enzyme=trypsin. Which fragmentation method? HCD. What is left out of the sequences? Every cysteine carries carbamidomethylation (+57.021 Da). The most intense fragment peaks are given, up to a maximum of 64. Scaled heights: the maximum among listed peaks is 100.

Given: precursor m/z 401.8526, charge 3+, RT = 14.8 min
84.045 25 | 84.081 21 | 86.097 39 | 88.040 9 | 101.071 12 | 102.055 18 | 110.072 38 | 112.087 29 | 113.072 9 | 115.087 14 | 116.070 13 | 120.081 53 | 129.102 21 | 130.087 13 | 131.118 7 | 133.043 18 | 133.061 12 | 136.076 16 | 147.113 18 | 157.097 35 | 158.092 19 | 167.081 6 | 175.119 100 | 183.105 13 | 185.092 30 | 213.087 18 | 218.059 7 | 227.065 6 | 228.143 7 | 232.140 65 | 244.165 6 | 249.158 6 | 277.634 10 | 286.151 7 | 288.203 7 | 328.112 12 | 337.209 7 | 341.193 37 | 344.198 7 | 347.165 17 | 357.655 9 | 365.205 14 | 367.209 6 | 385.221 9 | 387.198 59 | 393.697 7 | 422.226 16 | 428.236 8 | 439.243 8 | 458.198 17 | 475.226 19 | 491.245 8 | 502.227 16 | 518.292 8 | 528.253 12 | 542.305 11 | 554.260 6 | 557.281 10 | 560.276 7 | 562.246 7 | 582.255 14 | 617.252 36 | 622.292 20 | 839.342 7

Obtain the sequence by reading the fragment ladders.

With a charge of 3+, the precursor at m/z 401.8526 amounts to 1202.536 Da as a neutral molecule.

y series, C-terminal end first, starting from the mass of water plus a proton (19.018):
y1 175.119: +156.101 = R
y2 232.140: +57.021 = G
y3 347.165: +115.025 = D
y4 475.226: +128.061 = Q
y5 622.292: +147.066 = F
y7 839.342: +217.050 = a mass that would fit C(+57.02) + G
Remaining mass between the last y ion and MH+: 364.20 = a stretch of undetermined residues

The b ions, taken from the N-terminus, build up from a proton (1.007):
b2 228.143: +227.136 = a mass that would fit A + R, or L/I + N, or Q + V
b3 365.205: +137.062 = H
b4 422.226: +57.021 = G
b5 582.255: +160.029 = C(+57.02)

The steps fix [227.136 Da]HGCFQDGR, where a mass stands for residues that they leave open.

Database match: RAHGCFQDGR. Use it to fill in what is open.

RA accounts for the 227.136 gap (calc. 227.138).
Peptide mass: 1202.536 Da (calculated).

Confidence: 99%
Fragment ions:
- y1, 175.119
- y2, 232.140
- y3, 347.165
- y4, 475.226
- y5, 622.292
- y7, 839.342
- b2, 228.143
- b3, 365.205
- b3^2+, 183.105
- b4, 422.226
- b5, 582.255
- y1-17, 158.092
- y4-17, 458.198
- a3, 337.209
- a5, 554.260
- Q-17 immonium, 84.045
- D immonium, 88.040
- Q immonium, 101.071
- H immonium, 110.072
- R-17 immonium, 112.087
- F immonium, 120.081
- C(cam) immonium, 133.043